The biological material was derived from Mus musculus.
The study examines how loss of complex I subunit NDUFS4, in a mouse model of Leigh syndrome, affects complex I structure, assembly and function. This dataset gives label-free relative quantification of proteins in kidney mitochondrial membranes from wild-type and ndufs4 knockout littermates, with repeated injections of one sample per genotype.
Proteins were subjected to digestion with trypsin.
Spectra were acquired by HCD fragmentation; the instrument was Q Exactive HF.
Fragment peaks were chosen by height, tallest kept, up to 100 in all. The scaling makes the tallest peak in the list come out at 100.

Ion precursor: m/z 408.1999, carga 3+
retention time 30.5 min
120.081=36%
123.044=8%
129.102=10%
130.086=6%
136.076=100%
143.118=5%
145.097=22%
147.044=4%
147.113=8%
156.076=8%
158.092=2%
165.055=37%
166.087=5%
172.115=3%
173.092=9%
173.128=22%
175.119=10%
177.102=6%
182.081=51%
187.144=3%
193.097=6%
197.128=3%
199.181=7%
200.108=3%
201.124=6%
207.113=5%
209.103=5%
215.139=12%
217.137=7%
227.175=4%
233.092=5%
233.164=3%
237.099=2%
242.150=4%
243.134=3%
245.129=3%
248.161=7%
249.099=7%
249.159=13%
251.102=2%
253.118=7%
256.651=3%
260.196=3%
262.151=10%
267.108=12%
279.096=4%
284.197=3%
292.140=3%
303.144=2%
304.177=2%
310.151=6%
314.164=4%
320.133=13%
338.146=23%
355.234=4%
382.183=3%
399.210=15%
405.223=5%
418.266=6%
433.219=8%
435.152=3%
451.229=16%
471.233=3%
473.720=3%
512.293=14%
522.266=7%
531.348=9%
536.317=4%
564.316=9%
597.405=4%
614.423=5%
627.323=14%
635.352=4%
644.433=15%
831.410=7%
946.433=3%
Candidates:
1. IYDGFDIHSR, 0.99
Formula: C55H79N15O17
Theoretical neutral mass: 1221.5778 Da
Precursor error: +0.0 ppm
Matched intensity: 34%
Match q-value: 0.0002
Protein match: Cubilin (Cubn, Q9JLB4)
Residues: 1912-1921
Species: Mus musculus
Observed mass: 1221.578 Da
Residues the ladder does not order: I1-Y2, G4-F5
Peaks accounted for:
175.119  y1 +R
262.151  y2 +S
399.210  y3 +H
200.108  y3++
512.293  y4 +I
256.651  y4++
627.323  y5 +D
314.164  y5++
831.410  y7 +GF
946.433  y8 +D
473.720  y8++
158.092  y1-NH3
382.183  y3-NH3
249.159  a2
435.152  int(DGFD)
120.081  F immonium
136.076  Y immonium